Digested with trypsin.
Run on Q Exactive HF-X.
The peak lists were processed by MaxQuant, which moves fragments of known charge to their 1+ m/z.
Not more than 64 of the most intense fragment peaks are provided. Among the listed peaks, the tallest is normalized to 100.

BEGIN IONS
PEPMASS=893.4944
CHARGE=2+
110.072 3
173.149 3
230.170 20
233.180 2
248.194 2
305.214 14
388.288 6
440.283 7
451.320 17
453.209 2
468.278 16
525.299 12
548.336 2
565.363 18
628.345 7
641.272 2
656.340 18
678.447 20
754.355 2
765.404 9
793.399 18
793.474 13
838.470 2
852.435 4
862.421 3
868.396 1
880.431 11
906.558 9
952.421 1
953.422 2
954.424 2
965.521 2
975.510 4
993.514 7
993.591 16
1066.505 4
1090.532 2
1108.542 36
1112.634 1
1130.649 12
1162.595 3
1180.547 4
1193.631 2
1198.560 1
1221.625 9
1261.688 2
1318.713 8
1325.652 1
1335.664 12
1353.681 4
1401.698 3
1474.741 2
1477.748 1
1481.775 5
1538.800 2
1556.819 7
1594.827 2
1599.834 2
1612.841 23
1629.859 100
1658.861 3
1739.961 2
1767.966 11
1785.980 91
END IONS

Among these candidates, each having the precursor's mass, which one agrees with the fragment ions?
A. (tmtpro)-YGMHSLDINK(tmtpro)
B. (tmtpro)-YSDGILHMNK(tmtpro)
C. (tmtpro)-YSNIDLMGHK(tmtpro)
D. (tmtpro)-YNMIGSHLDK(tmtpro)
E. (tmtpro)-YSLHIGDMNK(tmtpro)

A ((tmtpro)-YGMHSLDINK(tmtpro)). Ion matches (b and y): 18 for A, 6 for B, 4 for C, 4 for D and 6 for E.

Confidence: 99%
Peak annotations:
- y1, 451.32
- y2, 565.36
- y3, 678.45
- y4, 793.47
- y5, 906.56
- y6, 993.59
- y7, 1130.65
- y8, 1261.69
- y9, 1318.71
- b1, 468.28
- b2, 525.30
- b3, 656.34
- b4, 793.40
- b5, 880.43
- b6, 993.51
- b7, 1108.54
- b8, 1221.63
- b9, 1335.66
- y2-NH3, 548.34
- y7-H2O, 1112.63
- b5-H2O, 862.42
- b6-H2O, 975.51
- b7-H2O, 1090.53
- a1, 440.28
- a3, 628.35
- a4, 765.40
- a5, 852.44
- a6, 965.52
- a8, 1193.63
- prec, 1785.98
- internal HSLD, 453.21
- imm H, 110.07
- cleaved tag, 305.21